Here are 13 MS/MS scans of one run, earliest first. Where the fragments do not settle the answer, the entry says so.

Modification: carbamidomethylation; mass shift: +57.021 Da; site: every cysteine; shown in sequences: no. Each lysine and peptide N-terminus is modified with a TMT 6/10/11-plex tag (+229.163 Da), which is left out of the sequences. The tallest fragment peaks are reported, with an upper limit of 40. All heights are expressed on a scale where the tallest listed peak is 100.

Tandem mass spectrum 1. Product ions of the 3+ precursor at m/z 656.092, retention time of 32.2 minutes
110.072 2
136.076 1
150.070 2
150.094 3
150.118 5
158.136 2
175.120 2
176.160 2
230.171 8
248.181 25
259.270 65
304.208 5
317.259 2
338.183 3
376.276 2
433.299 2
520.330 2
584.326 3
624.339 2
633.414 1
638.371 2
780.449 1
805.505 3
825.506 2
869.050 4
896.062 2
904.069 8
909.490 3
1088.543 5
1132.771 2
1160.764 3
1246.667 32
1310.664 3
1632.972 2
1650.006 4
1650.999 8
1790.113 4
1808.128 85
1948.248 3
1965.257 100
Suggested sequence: KKSEATLSGK via the M+1 peak
Probability: 0.90
Calculated monoisotopic mass: 1964.2442 Da | Observed mass: 1965.254 Da (M+1 peak) | Order taken from the database: K1-E4, A5-T6
Fragment ions: 230.171 (tag ion), 376.276 (y1), 433.299 (y2), 520.330 (y3), 633.414 (y4), 805.505 (y6), 1132.771 (a4), 1160.764 (b4), 1965.257 (parent)

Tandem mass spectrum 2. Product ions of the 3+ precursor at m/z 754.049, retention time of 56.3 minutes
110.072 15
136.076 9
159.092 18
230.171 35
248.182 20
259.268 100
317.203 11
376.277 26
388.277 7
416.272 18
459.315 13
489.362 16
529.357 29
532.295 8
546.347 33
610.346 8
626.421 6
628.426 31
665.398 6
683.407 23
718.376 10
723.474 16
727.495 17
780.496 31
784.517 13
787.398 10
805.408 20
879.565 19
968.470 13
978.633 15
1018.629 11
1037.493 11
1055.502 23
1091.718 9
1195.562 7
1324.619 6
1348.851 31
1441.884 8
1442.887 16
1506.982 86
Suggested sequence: QSSWSYSWTVAHSM[Oxidation]K via the M+1 peak
Probability: 0.98
Calculated monoisotopic mass: 2258.1196 Da | Observed mass: 2259.125 Da (M+1 peak) | Order taken from the database: Q1-S3, W8-H12, S13-M14
Fragment ions: 110.072 (imm H), 136.076 (imm Y), 159.092 (imm W), 230.171 (tag ion), 376.277 (y1), 459.315 (y2-CH4SO), 532.295 (b3), 546.347 (y3-CH4SO), 610.346 (y3), 683.407 (y4-CH4SO), 718.376 (b4), 787.398 (b5-H2O), 805.408 (b5), 968.470 (b6), 1037.493 (b7-H2O), 1055.502 (b7), 1324.619 (b9-H2O)

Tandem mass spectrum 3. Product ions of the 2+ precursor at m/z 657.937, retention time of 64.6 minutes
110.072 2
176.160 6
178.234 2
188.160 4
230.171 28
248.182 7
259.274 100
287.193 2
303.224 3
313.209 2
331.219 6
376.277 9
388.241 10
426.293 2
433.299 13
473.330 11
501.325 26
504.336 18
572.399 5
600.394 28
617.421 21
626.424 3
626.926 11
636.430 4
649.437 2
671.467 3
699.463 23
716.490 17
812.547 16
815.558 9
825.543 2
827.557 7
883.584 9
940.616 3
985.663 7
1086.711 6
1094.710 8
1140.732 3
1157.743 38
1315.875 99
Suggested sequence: LSALVRRLR via the M+2 peak
Probability: 0.90
Calculated monoisotopic mass: 1311.8666 Da | Observed mass: 1313.859 Da (M+2 peak) | Order taken from the database: L1-S2, R6-R9
Fragment ions: 473.330 (a3), 501.325 (b3), 504.336 (b7-H2O²⁺), 600.394 (y4), 699.463 (y5), 812.547 (y6), 883.584 (y7)

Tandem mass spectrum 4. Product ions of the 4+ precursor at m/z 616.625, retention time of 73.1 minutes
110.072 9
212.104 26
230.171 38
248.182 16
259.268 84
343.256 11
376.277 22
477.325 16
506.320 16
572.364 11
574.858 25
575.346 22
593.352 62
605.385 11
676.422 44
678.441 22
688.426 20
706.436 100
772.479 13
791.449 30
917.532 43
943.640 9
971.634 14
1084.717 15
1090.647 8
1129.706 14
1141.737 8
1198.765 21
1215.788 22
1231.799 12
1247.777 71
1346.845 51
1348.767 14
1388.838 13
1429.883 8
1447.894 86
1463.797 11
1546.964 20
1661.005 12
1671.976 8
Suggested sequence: LYSLPNVTVVKN[Deamidated]AQTK
Probability: 0.99
Calculated monoisotopic mass: 2462.4717 Da | Observed mass: 2462.471 Da | Order taken from the database: none
Fragment ions: 212.104 (internal-PN), 230.171 (tag ion), 343.256 (b1), 376.277 (y1), 477.325 (y2), 506.320 (b2), 572.364 (internal-VKN[Deamidated]), 574.858 (y6²⁺), 575.346 (b3-H2O), 593.352 (b3), 605.385 (y3), 676.422 (y4), 678.441 (a4), 688.426 (b4-H2O), 706.436 (b4), 791.449 (y5), 917.532 (b6), 1247.777 (y7), 1346.845 (y8), 1429.883 (y9-H2O), 1447.894 (y9), 1546.964 (y10), 1661.005 (y11)

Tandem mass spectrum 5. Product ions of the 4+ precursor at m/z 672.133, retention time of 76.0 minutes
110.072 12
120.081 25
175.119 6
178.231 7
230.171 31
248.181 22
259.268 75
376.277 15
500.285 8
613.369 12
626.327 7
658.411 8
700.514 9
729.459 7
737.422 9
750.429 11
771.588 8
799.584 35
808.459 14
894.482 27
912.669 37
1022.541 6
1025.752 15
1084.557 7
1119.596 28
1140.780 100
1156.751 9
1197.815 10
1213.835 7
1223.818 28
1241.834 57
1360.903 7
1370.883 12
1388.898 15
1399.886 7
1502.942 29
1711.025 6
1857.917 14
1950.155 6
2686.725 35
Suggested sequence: KIVILDTFNPQGSHLEIM[Oxidation]R
Probability: 0.95
Calculated monoisotopic mass: 2684.5089 Da | Observed mass: 2684.503 Da | Order taken from the database: K1-I2, P10-M18
Fragment ions: 110.072 (imm H), 120.081 (imm F), 175.119 (y1), 230.171 (tag ion), 500.285 (y4-CH4SO), 613.369 (y5-CH4SO), 700.514 (b2), 750.429 (y6-CH4SO), 771.588 (a3), 799.584 (b3), 894.482 (y8-CH4SO), 912.669 (b4), 1022.541 (y9-CH4SO), 1025.752 (b5), 1119.596 (y10-CH4SO), 1140.780 (b6), 1213.835 (a7), 1223.818 (b7-H2O), 1241.834 (b7), 1360.903 (a8), 1370.883 (b8-H2O), 1388.898 (b8), 1502.942 (b9), 1711.025 (b11-NH3)

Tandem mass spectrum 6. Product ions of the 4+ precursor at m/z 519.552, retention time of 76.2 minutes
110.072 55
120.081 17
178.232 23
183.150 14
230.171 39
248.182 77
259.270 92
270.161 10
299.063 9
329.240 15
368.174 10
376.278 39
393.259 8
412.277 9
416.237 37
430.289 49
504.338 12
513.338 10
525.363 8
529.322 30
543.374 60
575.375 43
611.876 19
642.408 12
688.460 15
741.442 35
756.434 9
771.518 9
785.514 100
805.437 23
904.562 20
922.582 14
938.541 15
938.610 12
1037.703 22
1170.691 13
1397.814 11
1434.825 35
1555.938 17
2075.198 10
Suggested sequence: VTLM[Oxidation]DVFTHPIAQK via the M+1 peak
Probability: 0.99
Calculated monoisotopic mass: 2073.1698 Da | Observed mass: 2074.179 Da (M+1 peak) | Order taken from the database: M4-D5, F7-T8
Fragment ions: 110.072 (imm H), 120.081 (imm F), 230.171 (tag ion), 329.240 (b1), 376.278 (y1), 393.259 (y5²⁺), 412.277 (b2-H2O), 430.289 (b2), 504.338 (y2), 525.363 (b3-H2O), 543.374 (b3), 575.375 (y3), 688.460 (y4), 741.442 (b5-CH4SO), 785.514 (y5), 805.437 (b5), 922.582 (y6), 1170.691 (y8)

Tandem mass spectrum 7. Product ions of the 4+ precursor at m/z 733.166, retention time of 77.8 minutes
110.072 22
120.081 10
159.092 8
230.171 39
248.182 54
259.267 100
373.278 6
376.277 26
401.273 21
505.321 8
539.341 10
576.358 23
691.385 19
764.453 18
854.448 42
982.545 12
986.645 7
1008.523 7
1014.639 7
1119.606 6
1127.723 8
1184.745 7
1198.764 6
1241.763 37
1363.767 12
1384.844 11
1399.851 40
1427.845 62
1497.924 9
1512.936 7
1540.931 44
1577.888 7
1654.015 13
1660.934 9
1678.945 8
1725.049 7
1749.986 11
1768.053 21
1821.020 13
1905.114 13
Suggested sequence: AFLN[Deamidated]DKTNTITAAPTFPQYK
Probability: 0.40
Next best: AFLNDKTN[Deamidated]TITAAPTFPQYK, probability 0.40
Positional isomers that this scan does not fully resolve.
Observed mass: 2928.635 Da
Fragment ions (first sequence): 120.081 (imm F), 230.171 (tag ion), 376.277 (y1), 539.341 (y2), 764.453 (y4), 1363.767 (b8), 1577.888 (b10), 1660.934 (b11-H2O), 1678.945 (b11), 1749.986 (b12), 1821.020 (b13)

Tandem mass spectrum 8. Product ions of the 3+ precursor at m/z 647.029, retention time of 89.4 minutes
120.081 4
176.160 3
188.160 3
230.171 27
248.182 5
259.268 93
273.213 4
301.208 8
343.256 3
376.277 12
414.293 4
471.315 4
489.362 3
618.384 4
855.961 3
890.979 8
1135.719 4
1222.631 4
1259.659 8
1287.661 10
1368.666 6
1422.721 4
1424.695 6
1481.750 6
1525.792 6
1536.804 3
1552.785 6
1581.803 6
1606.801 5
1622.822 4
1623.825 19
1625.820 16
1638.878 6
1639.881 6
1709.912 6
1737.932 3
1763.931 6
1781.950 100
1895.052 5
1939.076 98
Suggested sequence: ALGFVGGFTGEYIK plus a sodium ion in place of a proton (+21.982 Da), site not determined
Probability: 0.40
Observed mass: 1938.065 Da
Fragment ions: 120.081 (imm F), 230.171 (tag ion), 273.213 (a1), 301.208 (b1), 376.277 (y1), 414.293 (b2), 471.315 (b3), 489.362 (y2), 618.384 (b4), 1222.631 (y9), 1259.659 (a11), 1287.661 (b11), 1525.792 (y12), 1638.878 (y13), 1639.881 (y13 isotope), 1939.076 (parent)

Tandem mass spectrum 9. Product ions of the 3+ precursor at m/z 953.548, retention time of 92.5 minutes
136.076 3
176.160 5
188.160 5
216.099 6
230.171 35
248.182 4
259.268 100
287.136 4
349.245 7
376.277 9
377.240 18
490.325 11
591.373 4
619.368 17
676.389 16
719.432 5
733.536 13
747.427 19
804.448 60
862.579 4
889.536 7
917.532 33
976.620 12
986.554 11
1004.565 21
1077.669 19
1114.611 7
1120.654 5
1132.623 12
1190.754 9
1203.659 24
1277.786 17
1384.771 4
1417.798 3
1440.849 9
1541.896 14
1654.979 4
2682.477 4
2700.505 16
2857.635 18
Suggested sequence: FLEGAGLSQAITYSLTNEKK via the M+1 peak
Probability: 0.99
Calculated monoisotopic mass: 2856.6205 Da | Observed mass: 2857.622 Da (M+1 peak) | Order taken from the database: none
Fragment ions: 136.076 (imm Y), 216.099 (internal-SQ), 230.171 (tag ion), 287.136 (internal-SQA), 349.245 (a1), 376.277 (y1), 377.240 (b1), 490.325 (b2), 591.373 (a3), 619.368 (b3), 676.389 (b4), 719.432 (a5), 733.536 (y2), 747.427 (b5), 804.448 (b6), 862.579 (y3), 889.536 (a7), 917.532 (b7), 976.620 (y4), 986.554 (b8-H2O), 1004.565 (b8), 1077.669 (y5), 1114.611 (b9-H2O), 1132.623 (b9), 1190.754 (y6), 1203.659 (b10), 1277.786 (y7), 1417.798 (b12), 1440.849 (y8), 1541.896 (y9), 1654.979 (y10), 2857.635 (parent)

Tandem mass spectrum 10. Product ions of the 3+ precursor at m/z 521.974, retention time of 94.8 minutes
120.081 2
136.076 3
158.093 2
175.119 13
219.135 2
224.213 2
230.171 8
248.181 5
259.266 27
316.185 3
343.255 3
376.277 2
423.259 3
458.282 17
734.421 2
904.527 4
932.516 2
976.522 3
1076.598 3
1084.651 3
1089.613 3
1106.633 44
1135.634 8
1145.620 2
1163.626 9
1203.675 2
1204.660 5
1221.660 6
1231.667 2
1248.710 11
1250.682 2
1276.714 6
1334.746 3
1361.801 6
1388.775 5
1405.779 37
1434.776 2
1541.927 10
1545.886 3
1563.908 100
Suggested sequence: IDINQLQSLLR with a sodium ion in place of a proton (+21.982 Da); the site is not settled
Probability: 0.40
Observed mass: 1562.900 Da
Fragment ions: 158.093 (y1-NH3), 175.119 (y1), 230.171 (tag ion), 343.255 (b1), 1076.598 (b7), 1084.651 (y9), 1135.634 (a8), 1145.620 (b8-H2O), 1163.626 (b8), 1221.660 (y10), 1248.710 (a9), 1276.714 (b9), 1563.908 (parent)

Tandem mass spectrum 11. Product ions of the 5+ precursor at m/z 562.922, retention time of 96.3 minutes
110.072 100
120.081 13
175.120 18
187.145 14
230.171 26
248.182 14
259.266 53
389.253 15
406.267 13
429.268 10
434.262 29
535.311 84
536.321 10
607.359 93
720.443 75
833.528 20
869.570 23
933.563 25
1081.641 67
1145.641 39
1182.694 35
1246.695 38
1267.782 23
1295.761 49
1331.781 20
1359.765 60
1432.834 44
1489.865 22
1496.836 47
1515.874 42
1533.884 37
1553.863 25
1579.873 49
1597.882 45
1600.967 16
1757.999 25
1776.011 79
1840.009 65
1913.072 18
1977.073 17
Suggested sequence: QAM[Oxidation]KPDTIHTLEHLLAFTIR via the M+1 peak
Probability: 0.99
Calculated monoisotopic mass: 2808.5726 Da | Observed mass: 2809.574 Da (M+1 peak) | Order taken from the database: Q1-A2, M3-K4, P5-D6, L11-E12, T18-I19
Fragment ions: 110.072 (imm H), 120.081 (imm F), 175.120 (y1), 230.171 (tag ion), 389.253 (y3), 429.268 (b2), 536.321 (y4), 607.359 (y5), 720.443 (y6), 833.528 (y7), 869.570 (b4-CH4SO), 933.563 (b4), 1081.641 (b6-CH4SO), 1145.641 (b6), 1182.694 (b7-CH4SO), 1246.695 (b7), 1295.761 (y11-H2O), 1331.781 (a8), 1359.765 (b8), 1432.834 (b9-CH4SO), 1496.836 (b9), 1533.884 (b10-CH4SO), 1579.873 (b10-H2O), 1597.882 (b10), 1776.011 (b12-CH4SO), 1840.009 (b12), 1913.072 (b13-CH4SO), 1977.073 (b13)

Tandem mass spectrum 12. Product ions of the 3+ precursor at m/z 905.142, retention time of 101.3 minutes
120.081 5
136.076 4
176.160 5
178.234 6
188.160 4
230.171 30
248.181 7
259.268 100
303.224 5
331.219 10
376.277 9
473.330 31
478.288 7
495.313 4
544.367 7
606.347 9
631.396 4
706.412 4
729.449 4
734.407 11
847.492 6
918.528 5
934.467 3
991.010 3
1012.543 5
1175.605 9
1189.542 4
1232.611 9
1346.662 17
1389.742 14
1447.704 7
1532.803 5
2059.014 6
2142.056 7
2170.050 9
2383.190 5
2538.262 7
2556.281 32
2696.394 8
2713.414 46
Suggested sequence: TFQQLASGFDTIYGGFGQAPK plus a sodium ion in place of a proton (+21.982 Da), site not determined
Probability: 0.90
Observed mass: 2712.404 Da
Fragment ions: 120.081 (imm F), 136.076 (imm Y), 230.171 (tag ion), 303.224 (a1), 331.219 (b1), 376.277 (y1), 473.330 (y2), 478.288 (b2), 544.367 (y3), 606.347 (b3), 706.412 (a4), 729.449 (y5), 734.407 (b4), 847.492 (b5), 918.528 (b6), 1346.662 (b10), 1447.704 (b11), 2142.056 (a18), 2170.050 (b18), 2383.190 (y20), 2713.414 (parent)

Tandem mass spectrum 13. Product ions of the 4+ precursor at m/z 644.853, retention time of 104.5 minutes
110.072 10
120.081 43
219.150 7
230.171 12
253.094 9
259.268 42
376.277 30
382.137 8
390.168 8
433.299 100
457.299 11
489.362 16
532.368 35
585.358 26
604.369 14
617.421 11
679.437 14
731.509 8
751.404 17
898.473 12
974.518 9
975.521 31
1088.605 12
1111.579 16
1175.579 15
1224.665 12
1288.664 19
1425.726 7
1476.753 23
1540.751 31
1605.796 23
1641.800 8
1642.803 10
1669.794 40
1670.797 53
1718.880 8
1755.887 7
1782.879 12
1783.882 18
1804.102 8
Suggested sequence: GGIFM[Oxidation]FYNIHDELLFVGK via the M+2 peak
Probability: 0.99
Calculated monoisotopic mass: 2573.3758 Da | Observed mass: 2575.383 Da (M+2 peak) | Order taken from the database: G1-I3, Y7-N8
Fragment ions: 110.072 (imm H), 120.081 (imm F), 230.171 (tag ion), 253.094 (internal-HD), 376.277 (y1), 382.137 (internal-HDE), 433.299 (y2), 457.299 (b3), 532.368 (y3), 604.369 (b4), 679.437 (y4), 751.404 (b5), 898.473 (b6), 1111.579 (b8-CH4SO), 1175.579 (b8), 1224.665 (b9-CH4SO), 1288.664 (b9), 1425.726 (b10), 1476.753 (b11-CH4SO), 1540.751 (b11), 1605.796 (b12-CH4SO), 1641.800 (a12), 1642.803 (a12 isotope), 1669.794 (b12), 1670.797 (b12 isotope), 1718.880 (b13-CH4SO), 1782.879 (b13), 1783.882 (b13 isotope)

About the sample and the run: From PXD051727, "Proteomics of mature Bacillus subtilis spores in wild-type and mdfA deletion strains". The sample was taken from Bacillus subtilis PY79. Sample details: strain: PY79; material: mature spores; extract: high pH reversed-phase peptide fraction; fraction: 7. The digest was prepared with trypsin. Mass spectrometer: Orbitrap Fusion.